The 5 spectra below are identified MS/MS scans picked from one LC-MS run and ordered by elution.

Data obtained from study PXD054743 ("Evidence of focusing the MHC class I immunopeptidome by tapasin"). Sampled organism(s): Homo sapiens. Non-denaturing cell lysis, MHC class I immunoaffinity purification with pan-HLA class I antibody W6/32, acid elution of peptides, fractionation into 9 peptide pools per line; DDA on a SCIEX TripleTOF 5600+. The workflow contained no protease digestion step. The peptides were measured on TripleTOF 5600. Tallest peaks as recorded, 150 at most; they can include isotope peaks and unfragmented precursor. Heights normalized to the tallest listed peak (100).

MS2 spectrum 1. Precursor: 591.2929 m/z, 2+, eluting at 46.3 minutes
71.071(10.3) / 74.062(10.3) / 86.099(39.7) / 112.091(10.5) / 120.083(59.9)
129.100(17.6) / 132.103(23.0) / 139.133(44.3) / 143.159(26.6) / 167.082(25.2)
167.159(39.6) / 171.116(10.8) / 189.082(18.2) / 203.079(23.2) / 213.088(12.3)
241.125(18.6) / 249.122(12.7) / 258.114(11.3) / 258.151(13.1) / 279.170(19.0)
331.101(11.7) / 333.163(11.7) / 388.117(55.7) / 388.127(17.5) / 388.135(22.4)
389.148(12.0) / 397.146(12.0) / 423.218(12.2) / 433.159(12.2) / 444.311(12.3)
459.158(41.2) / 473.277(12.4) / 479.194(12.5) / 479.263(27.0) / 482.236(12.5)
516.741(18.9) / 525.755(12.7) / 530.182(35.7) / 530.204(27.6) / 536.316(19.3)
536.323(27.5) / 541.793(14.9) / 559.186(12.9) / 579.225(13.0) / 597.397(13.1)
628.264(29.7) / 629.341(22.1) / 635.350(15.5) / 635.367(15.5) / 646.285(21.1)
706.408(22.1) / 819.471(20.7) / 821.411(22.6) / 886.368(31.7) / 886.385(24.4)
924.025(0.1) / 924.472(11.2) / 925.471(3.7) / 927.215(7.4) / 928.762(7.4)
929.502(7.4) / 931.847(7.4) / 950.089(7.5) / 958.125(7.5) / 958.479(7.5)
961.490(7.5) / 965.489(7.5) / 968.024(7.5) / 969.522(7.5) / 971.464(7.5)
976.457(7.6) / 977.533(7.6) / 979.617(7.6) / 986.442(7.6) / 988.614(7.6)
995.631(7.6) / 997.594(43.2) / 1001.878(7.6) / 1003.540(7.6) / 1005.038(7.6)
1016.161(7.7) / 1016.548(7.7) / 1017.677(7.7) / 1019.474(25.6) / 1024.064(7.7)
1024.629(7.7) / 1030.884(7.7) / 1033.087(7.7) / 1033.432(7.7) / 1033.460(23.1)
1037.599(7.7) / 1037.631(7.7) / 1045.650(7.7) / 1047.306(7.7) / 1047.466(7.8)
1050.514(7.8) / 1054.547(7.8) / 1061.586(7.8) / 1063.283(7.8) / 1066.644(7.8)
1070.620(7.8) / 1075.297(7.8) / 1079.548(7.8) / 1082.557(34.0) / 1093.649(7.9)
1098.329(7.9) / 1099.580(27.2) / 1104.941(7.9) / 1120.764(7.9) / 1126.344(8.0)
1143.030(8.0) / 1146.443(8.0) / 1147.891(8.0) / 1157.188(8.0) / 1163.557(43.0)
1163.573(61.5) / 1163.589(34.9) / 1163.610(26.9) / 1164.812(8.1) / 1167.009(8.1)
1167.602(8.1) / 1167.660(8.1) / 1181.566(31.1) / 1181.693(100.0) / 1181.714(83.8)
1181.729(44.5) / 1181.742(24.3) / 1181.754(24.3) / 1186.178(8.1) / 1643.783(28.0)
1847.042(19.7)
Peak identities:
132.103 → y1
279.170 → y2
536.316 → y4
635.367 → y5
706.408 → y6
924.472 → y8
258.114 → b2
646.285 → b6
1050.514 → b9
525.755 → b9++
388.117 → b3-NH3
459.158 → b4-NH3
530.182 → b5-NH3
628.264 → b6-H2O
886.385 → b8-NH3
1033.460 → b9-NH3
516.741 → b9-H2O++
86.099 → Imm-L/I
120.083 → Imm-F
925.471 → y8 isotope
Candidates, best first: {"QEM(+15.99)AAVKEFL": "99%"}
Share of listed intensity explained: 22%; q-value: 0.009; Protein's organism: Homo sapiens

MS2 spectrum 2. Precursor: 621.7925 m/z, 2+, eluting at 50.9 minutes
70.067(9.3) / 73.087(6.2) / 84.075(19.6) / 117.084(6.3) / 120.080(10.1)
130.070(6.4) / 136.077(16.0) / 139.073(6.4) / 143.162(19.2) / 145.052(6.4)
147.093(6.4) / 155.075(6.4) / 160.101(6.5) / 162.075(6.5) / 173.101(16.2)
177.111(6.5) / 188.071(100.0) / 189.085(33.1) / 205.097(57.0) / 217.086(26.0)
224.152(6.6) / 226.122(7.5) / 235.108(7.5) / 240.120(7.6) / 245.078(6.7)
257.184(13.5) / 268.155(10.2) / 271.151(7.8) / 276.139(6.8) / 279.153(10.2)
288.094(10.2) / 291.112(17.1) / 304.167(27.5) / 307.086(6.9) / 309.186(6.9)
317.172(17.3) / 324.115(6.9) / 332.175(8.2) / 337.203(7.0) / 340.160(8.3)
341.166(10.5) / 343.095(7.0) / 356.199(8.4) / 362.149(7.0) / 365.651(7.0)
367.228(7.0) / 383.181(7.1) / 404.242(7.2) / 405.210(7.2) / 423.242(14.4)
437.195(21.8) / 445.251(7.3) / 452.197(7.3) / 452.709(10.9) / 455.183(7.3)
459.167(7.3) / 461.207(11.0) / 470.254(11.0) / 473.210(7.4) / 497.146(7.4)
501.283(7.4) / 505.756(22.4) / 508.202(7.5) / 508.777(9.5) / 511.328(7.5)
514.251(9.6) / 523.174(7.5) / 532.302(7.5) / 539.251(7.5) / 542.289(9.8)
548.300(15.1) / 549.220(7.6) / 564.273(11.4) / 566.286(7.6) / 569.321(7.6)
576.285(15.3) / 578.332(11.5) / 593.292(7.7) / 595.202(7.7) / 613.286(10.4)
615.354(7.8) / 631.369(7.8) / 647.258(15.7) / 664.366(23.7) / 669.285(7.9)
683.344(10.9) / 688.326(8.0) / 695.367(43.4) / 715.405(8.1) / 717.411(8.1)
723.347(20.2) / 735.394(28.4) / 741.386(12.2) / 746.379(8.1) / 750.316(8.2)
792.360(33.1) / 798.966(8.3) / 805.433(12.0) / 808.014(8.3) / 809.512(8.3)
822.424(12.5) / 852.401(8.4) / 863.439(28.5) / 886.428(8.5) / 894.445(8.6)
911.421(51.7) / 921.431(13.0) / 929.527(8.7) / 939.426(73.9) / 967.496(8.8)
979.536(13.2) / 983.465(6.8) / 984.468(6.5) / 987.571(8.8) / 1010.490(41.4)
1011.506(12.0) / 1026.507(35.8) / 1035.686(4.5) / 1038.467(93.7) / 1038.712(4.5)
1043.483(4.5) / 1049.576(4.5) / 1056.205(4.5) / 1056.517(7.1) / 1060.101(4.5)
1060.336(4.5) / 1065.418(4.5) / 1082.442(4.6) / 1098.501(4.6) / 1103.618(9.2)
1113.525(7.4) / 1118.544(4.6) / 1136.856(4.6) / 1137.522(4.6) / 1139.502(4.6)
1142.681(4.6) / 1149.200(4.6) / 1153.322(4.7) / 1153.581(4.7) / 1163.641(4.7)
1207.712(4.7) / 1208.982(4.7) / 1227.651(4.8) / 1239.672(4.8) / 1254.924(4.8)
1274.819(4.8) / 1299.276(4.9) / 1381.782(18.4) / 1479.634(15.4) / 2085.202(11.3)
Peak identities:
205.097 → y1
304.167 → y2
735.394 → y5
863.439 → y6
1026.507 → y7
217.086 → b2
508.202 → b4
792.360 → b6
939.426 → b7
1137.522 → y8-H2O
647.258 → b5-NH3
921.431 → b7-H2O
461.207 → b7-H2O++
189.085 → a2
911.421 → a7
613.286 → parent-NH3++
576.285 → int. YQRQ
120.080 → Imm-F
136.077 → Imm-Y
Candidates, best first: {"SEYQRQFVW": "99%"}
Share of listed intensity explained: 27%; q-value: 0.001; Protein's organism: Homo sapiens

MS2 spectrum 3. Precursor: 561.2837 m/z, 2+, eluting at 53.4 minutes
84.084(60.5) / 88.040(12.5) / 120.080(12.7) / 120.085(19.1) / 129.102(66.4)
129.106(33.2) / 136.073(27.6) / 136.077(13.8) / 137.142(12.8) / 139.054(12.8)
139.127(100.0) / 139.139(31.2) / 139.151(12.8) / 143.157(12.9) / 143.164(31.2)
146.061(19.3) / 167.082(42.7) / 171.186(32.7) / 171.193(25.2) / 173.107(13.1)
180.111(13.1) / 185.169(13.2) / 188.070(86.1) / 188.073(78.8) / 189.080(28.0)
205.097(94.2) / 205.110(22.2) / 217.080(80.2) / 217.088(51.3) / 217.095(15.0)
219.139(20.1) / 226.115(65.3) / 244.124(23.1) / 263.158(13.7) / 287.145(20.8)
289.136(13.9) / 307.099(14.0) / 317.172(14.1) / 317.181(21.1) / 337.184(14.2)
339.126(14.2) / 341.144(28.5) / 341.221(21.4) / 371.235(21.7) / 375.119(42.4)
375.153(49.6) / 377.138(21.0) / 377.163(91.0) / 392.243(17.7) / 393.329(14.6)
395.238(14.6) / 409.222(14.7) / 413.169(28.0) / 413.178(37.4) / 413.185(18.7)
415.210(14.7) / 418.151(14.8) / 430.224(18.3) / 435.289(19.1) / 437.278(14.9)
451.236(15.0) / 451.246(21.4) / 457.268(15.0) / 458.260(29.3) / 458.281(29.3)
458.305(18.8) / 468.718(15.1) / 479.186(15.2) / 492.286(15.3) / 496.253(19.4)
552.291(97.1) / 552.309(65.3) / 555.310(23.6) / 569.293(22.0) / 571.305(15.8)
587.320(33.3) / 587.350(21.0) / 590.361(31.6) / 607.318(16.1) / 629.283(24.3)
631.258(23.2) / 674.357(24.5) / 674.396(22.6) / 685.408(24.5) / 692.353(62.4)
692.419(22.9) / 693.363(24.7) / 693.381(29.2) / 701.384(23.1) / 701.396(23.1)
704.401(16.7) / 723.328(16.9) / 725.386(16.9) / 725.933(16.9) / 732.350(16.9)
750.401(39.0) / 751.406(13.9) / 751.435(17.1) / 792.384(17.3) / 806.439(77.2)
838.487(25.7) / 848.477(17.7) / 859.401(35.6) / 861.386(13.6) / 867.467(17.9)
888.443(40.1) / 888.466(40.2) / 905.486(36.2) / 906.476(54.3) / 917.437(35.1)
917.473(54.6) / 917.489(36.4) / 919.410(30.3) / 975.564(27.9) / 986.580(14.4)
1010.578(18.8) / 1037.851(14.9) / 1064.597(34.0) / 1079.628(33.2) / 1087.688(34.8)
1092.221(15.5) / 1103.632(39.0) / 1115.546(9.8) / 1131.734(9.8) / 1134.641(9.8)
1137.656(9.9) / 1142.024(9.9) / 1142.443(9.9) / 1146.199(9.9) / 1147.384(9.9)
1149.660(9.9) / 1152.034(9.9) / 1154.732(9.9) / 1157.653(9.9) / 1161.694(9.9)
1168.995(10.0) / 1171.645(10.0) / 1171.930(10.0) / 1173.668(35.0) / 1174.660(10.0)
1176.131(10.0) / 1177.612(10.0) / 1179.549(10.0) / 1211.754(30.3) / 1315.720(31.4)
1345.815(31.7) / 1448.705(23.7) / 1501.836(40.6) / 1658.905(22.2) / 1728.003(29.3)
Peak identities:
205.097 → y1
792.384 → y6
905.486 → y7
217.080 → b2
458.260 → b4
692.353 → b6
917.473 → b8
413.185 → y3-NH3
888.466 → y7-NH3
587.320 → b5-H2O
674.357 → b6-H2O
189.080 → a2
552.291 → parent-H2O++
120.080 → Imm-F
693.363 → b6 isotope
Candidates, best first: {"SELKFSPQW": "99%"}
Share of listed intensity explained: 16%; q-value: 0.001; Protein's organism: Homo sapiens

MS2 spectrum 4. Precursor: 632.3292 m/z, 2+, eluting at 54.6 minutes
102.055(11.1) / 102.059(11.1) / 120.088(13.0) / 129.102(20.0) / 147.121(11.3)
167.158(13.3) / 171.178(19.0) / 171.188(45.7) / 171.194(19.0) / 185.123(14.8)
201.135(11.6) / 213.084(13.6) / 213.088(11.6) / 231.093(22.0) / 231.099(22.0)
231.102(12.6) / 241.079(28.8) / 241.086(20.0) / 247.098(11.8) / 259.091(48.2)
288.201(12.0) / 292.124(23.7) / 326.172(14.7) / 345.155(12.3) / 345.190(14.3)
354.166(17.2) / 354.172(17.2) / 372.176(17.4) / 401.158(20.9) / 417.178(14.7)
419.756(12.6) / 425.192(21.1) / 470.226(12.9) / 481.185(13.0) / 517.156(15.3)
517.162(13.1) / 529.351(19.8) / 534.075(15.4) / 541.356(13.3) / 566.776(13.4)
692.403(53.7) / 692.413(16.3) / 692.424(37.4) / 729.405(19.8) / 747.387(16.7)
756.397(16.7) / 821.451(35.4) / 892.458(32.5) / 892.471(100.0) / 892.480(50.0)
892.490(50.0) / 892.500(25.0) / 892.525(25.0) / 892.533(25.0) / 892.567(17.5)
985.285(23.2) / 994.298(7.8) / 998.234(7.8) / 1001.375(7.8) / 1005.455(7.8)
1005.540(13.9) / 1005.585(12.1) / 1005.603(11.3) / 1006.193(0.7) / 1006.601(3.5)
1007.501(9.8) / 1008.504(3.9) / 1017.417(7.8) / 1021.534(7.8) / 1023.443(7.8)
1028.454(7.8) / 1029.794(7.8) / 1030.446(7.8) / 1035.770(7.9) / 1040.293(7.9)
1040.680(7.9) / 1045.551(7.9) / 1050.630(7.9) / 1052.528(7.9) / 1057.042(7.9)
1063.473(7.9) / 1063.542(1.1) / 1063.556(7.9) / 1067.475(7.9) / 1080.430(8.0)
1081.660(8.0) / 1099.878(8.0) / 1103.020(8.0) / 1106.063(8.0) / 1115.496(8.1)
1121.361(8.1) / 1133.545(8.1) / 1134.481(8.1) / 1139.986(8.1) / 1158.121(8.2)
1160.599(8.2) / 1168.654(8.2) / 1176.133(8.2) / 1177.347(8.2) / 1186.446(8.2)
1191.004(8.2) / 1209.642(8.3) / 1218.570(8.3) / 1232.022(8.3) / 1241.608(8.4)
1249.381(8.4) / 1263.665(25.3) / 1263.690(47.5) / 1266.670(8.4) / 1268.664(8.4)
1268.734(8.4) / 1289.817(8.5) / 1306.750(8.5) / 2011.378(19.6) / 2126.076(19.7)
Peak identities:
288.201 → y2
529.351 → y4
692.413 → y5
821.451 → y6
892.490 → y7
1005.585 → y8
259.091 → b2
372.176 → b3
566.776 → b9++
241.079 → b2-H2O
354.166 → b3-H2O
425.192 → b4-H2O
1115.496 → b9-NH3
102.055 → a1
231.099 → a2
1263.665 → parent
1006.601 → y8 isotope
Candidates, best first: {"EEIAEYQLRL": "99%"}
Share of listed intensity explained: 20%; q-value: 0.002; Protein's organism: Homo sapiens

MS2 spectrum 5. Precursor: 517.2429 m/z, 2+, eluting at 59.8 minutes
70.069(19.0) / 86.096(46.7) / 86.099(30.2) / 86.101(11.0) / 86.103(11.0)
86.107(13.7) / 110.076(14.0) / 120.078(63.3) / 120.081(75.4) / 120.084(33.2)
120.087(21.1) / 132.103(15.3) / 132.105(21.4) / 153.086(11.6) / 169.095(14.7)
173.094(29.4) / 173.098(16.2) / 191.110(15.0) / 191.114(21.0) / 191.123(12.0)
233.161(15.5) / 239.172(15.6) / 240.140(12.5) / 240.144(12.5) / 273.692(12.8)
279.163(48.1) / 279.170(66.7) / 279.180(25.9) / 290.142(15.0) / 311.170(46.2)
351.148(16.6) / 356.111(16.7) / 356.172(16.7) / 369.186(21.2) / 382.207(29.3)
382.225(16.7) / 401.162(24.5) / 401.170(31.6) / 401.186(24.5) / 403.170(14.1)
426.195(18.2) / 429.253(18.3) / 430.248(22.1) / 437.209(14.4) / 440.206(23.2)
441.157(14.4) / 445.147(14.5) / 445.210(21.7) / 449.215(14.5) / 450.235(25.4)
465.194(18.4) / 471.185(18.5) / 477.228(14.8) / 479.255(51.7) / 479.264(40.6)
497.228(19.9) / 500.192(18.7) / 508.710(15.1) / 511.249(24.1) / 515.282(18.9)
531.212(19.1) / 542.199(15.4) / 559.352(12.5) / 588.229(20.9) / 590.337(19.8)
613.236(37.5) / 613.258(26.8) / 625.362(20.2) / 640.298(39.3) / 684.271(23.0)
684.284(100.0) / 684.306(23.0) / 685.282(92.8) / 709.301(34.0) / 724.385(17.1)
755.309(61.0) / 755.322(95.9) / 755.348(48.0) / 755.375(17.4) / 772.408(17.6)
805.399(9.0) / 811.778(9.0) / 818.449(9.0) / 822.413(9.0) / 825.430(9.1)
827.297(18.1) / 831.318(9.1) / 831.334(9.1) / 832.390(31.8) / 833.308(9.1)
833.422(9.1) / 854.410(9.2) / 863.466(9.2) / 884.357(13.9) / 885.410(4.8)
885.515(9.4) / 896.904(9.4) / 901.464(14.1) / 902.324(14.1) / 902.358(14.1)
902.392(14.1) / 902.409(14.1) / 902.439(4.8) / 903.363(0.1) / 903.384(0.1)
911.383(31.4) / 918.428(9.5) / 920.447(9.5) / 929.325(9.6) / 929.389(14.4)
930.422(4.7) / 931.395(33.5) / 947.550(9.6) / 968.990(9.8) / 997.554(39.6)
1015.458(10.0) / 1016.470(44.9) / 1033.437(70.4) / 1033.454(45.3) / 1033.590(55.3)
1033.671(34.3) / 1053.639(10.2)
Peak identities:
132.103 → y1
279.170 → y2
833.422 → y8
445.147 → b4
542.199 → b5
613.236 → b6
684.284 → b7
755.322 → b8
902.392 → b9
884.357 → b9-H2O
173.094 → a2
311.170 → int. PAAA
86.096 → Imm-L/I
120.081 → Imm-F
Candidates, best first: {"AEEDPAAAFL": "95%"}
Share of listed intensity explained: 20%; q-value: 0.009; Protein's organism: Homo sapiens